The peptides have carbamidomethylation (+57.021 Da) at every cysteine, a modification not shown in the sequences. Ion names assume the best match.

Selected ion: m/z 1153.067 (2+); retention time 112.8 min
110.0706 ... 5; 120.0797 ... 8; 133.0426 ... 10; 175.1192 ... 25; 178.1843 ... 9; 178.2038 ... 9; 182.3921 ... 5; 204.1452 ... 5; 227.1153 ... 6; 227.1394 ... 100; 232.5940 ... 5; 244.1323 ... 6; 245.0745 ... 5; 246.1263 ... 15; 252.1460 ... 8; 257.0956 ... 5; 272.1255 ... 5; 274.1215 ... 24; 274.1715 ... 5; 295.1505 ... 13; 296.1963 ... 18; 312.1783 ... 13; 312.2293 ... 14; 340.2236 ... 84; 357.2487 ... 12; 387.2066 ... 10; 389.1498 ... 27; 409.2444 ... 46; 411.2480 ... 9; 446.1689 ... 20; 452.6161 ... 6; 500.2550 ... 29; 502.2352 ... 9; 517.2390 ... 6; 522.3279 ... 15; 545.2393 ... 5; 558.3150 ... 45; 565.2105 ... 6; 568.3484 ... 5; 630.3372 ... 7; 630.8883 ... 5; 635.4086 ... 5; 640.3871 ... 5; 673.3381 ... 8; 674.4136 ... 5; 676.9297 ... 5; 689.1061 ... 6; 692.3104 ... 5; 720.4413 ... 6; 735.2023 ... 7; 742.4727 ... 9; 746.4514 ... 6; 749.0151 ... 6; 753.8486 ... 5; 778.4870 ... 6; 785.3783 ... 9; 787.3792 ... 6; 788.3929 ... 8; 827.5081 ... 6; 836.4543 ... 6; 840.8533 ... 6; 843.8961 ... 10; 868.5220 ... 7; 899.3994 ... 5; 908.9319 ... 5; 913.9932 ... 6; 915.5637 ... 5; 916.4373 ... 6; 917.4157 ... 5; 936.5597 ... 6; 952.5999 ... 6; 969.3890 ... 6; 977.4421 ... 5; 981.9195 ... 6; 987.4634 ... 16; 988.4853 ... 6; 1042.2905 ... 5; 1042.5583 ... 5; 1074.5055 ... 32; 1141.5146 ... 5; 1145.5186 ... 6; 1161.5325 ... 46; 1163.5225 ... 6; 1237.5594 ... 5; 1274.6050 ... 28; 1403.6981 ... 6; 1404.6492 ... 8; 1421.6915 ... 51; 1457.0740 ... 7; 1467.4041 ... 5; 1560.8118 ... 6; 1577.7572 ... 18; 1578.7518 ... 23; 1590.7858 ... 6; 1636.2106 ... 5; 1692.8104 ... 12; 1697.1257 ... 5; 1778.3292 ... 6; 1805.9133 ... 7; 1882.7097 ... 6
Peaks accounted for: y1 +R 175.1192 | y2 +H 312.1783 | y3 +V 411.2480 | y4 +F 558.3150 | y5 +D 673.3381 | y6 +N 787.3792 | y7 +E 916.4373 | y8 +A 987.4634 | y9 +S 1074.5055 | y10 +S 1161.5325 | y11 +L 1274.6050 | y12 +F 1421.6915 | y14 +GV 1577.7572 | y15 +D 1692.8104 | y16 +L 1805.9133 | b2 +[+42.0106]-AL 227.1394 | b3 +L 340.2236 | b4 +C 500.2550 | b7 +LDG 785.3783 | y2-NH3 295.1505 | y7-NH3 899.3994 | y12-H2O 1403.6981 | y12-NH3 1404.6492 | a3 312.2293 | int(LC-CO) 246.1263 | int(DGV) 272.1255 | int(LC) 274.1215 | int(LLC) 387.2066 | int(CLD) 389.1498 | int(CLDG) 446.1689 | int(LCLD) 502.2352 | imm H 110.0706 | imm F 120.0797 | imm C(cam) 133.0426 | y14 isotope 1578.7518
Call: [+42.0106]-ALLCLDGVFLSSAENDFVHR (99%)
Molecular formula: C102H157N27O32S; Share of listed intensity explained: 62%; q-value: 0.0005; Protein's organism: Mus musculus

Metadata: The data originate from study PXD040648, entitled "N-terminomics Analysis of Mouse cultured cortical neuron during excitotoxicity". Origin (species): Mus musculus. Sample details: strain: C57BL/6; material: primary cortical neurons (embryonic, 7 days in vitro); medium: neurobasal medium with B27; extract: N-terminal peptide enrichment (TAILS); fraction: fraction 2. Protein digestion was performed with trypsin. MS2 spectra: HCD, acquired on LTQ Orbitrap.